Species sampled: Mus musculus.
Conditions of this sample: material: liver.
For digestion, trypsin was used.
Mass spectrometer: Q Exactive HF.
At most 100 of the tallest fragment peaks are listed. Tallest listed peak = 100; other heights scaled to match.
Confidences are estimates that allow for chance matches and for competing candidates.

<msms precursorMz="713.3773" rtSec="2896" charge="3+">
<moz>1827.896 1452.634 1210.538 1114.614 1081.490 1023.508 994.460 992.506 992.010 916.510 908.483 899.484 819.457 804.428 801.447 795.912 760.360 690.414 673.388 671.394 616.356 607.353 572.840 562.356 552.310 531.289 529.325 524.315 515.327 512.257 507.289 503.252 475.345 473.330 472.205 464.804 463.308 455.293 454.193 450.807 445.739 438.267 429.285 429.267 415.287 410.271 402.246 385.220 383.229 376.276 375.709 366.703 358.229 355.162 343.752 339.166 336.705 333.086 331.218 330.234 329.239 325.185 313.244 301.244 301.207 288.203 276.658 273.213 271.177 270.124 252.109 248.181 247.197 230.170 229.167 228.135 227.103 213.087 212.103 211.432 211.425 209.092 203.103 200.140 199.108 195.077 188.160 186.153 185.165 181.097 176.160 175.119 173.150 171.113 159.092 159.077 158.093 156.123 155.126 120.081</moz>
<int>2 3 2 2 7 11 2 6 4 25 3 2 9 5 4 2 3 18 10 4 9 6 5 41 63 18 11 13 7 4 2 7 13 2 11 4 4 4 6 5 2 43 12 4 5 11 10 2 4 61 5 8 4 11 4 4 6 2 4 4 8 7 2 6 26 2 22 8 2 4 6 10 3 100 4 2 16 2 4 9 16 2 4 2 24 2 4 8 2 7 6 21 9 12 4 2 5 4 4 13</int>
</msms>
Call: [TMT6plex]-VK[TMT6plex]GNAESSFNDENLR
Probability: 0.99
Mods: a TMT 6/10/11-plex tag on the N-terminus and a TMT 6/10/11-plex tag on K2
Chemical formula: C85[13C]8H150N24[15N]2O31
Intensity explained: 27%
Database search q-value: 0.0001
Protein match: Cytochrome P450 2D10 (Cyp2d10, P24456)
Location: 285-299
Organism: Mus musculus
Measured neutral mass: 2137.110 Da
Order taken from the database: G3-N4, N10-D11
Assignments:
mz,ion
230.170,whole tag
175.119,y1
531.289,y4
120.081,F immonium
429.285,b4++
529.325,b6++
402.246,y3
616.356,b8++
329.239,b1
1081.490,y9
607.353,b8-H2O++
301.244,a1
158.093,y1-NH3
804.428,b11++
572.840,b7++
464.804,b5++
343.752,b2++
760.360,y6
1452.634,y13
795.912,b11-NH3++
271.177,y2-NH3
1210.538,y10
288.203,y2
385.220,y3-NH3
994.460,y8